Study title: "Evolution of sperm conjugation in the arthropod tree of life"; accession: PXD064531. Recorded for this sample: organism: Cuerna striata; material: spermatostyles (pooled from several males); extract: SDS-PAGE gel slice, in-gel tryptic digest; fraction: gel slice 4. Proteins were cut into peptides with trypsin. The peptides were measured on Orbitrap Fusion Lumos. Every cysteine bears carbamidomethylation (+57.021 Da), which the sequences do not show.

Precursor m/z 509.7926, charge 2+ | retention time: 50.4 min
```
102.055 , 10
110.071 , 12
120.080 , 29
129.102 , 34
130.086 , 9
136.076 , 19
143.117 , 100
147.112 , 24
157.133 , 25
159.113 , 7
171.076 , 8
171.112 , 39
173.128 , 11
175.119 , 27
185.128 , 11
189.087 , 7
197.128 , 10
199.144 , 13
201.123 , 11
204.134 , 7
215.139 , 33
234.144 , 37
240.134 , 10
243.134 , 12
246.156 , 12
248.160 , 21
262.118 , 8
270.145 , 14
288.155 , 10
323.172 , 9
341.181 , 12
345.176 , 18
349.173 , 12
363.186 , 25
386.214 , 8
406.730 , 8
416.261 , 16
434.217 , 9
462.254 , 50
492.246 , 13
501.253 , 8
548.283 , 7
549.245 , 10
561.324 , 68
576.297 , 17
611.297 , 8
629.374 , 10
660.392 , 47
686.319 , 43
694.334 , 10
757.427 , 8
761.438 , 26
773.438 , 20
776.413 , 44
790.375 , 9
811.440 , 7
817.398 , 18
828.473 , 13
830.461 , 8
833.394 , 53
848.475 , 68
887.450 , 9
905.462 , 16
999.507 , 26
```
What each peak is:
102.06	immonium E
129.10	y1-H2O
130.09	y1-NH3
143.12	a2
147.11	y1
171.08	internal ST-H2O
171.11	b2
173.13	internal LS-CO
189.09	internal ST
199.14	internal VV
201.12	internal LS
234.14	y2
240.13	b3-H2O
270.15	internal STV-H2O
288.16	internal STV
341.18	b4-H2O
345.18	y3-H2O
363.19	y3
462.25	y4
561.32	y5
660.39	y6
761.44	y7
830.46	y8-H2O
848.48	y8
Leading candidate: GLSTVVVESK (99%)
Molecular formula: C44H79N11O16
Monoisotopic mass: 1017.5706 Da
Mass error: +0.0 ppm
Matched intensity: 51%
Backbone bonds with an ion: 8 of 9
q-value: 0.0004